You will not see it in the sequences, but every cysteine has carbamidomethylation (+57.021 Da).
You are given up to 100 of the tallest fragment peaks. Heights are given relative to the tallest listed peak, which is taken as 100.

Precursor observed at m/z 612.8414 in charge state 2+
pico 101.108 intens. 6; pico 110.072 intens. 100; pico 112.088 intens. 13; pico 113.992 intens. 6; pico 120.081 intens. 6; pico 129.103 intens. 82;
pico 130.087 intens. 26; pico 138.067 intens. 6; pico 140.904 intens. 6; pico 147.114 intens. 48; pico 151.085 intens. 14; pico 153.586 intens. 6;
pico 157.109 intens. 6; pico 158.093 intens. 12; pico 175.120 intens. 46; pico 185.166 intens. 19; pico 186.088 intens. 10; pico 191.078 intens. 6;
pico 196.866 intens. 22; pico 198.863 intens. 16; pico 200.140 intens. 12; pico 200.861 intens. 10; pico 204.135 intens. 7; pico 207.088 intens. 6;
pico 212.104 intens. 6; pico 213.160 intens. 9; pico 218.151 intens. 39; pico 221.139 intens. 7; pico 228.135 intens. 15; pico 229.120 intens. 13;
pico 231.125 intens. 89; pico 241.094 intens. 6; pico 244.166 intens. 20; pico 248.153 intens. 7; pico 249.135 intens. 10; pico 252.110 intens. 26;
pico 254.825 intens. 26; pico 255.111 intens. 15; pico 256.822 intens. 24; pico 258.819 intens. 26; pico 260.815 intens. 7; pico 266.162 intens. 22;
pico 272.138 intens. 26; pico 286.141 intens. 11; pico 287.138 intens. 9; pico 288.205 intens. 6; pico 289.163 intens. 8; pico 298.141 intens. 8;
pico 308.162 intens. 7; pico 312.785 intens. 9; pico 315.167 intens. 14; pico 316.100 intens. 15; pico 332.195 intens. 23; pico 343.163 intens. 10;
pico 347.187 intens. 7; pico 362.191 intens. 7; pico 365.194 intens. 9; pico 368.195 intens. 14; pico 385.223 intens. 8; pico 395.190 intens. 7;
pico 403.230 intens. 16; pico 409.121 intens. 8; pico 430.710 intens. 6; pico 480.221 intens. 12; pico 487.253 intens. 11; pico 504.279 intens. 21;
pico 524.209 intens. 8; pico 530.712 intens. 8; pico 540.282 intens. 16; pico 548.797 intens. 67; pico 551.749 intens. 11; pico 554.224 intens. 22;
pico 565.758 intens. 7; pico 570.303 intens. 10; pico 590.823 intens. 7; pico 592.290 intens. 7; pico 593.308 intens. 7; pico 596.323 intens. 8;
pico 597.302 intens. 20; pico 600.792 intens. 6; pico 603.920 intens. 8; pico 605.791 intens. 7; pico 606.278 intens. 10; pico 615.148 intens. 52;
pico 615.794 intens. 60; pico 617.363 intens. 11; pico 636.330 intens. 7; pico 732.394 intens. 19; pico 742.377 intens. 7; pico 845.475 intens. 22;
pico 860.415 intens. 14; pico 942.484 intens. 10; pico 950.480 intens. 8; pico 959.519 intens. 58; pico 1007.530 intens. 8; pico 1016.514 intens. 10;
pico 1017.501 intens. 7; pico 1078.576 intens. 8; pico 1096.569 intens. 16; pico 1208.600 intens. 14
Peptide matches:
#1 KHNIDITANAK: confident
Modified residues: none
Calculated monoisotopic mass: 1223.6622 Da
Intensity explained: 43%
Bond coverage: 10 of 10
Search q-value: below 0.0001
Precursor neutral mass: 1223.668 Da
Ions assigned: 147.114 = y1, 218.151 = y2, 332.195 = y3, 403.230 = y4, 504.279 = y5, 617.363 = y6, 732.394 = y7, 845.475 = y8, 959.519 = y9, 1096.569 = y10, 548.797 = y10++, 266.162 = b2, 1007.530 = b9, 1078.576 = b10, 129.103 = y1-H2O, 130.087 = y1-NH3, 200.140 = y2-H2O, 315.167 = y3-NH3, 385.223 = y4-H2O, 487.253 = y5-NH3, 942.484 = y9-NH3, 540.282 = y10-NH3++, 248.153 = b2-H2O, 249.135 = b2-NH3, 362.191 = b3-H2O, 101.108 = a1, 287.138 = int. TAN, 343.163 = int. NID, 365.194 = int. HNI, 480.221 = int. HNID, 110.072 = imm H

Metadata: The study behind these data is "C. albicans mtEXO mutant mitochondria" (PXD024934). This sample is of Candida albicans origin. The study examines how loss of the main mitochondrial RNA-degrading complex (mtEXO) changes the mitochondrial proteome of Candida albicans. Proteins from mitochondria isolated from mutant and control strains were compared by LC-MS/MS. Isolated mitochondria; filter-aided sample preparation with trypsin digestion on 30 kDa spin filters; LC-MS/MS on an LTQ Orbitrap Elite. The sample: material: isolated mitochondria; extract: FASP trypsin digest. The protease used was trypsin. Mass spectrometer LTQ Orbitrap Elite, fragmentation HCD.